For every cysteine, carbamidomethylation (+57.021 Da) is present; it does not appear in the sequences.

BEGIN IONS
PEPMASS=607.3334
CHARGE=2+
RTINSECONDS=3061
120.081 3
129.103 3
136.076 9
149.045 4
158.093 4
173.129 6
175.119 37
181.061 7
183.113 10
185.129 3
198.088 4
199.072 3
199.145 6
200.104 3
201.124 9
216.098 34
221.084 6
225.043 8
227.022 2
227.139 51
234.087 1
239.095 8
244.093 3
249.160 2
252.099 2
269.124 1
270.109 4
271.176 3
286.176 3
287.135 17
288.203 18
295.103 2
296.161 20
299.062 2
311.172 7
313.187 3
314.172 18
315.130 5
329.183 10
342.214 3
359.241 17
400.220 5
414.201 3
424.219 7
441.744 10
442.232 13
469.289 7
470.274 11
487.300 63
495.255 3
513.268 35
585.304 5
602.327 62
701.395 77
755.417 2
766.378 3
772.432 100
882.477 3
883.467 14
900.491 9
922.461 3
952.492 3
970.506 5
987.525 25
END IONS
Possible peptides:
1) (ac)-AISQAVDQALR (confident)
Chemical formula: C51H88N16O18 | Theoretical neutral mass: 1212.6463 Da | Bonds covered: 9 of 10 | Source protein: Alsin (ALS2, Q96Q42) | Species: Homo sapiens | Neutral mass: 1212.652 Da | Order taken from the database: A1-I2
Marked peaks:
- y1, 175.119
- y2, 288.203
- y3, 359.241
- y4, 487.300
- y5, 602.327
- y6, 701.395
- y7, 772.432
- y8, 900.491
- y9, 987.525
- b2, 227.139
- b3, 314.172
- b4, 442.232
- b5, 513.268
- y1-NH3, 158.093
- y2-NH3, 271.176
- y3-NH3, 342.214
- y4-H2O, 469.289
- y4-NH3, 470.274
- y5-NH3, 585.304
- y8-H2O, 882.477
- y8-NH3, 883.467
- y8-H2O++, 441.744
- y9-NH3, 970.506
- b3-H2O, 296.161
- b4-H2O, 424.219
- b5-H2O, 495.255
- a2, 199.145
- a3, 286.176
- internal IS-CO, 173.129
- internal IS-H2O, 183.113
- internal AL, 185.129
- internal SQ-H2O, 198.088
- internal QA, 200.104
- internal IS, 201.124
- internal SQ, 216.098
- internal DQ, 244.093
- internal SQA-H2O, 269.124
- internal SQA, 287.135
- internal ISQ-H2O, 311.172
- internal QAL, 313.187
- internal DQA, 315.130
- internal ISQ, 329.183
- internal ISQA, 400.220
- internal QAVD, 414.201

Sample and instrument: The biological source of the sample is Homo sapiens. The proteins had been digested by trypsin. Tandem mass spectra were obtained by HCD.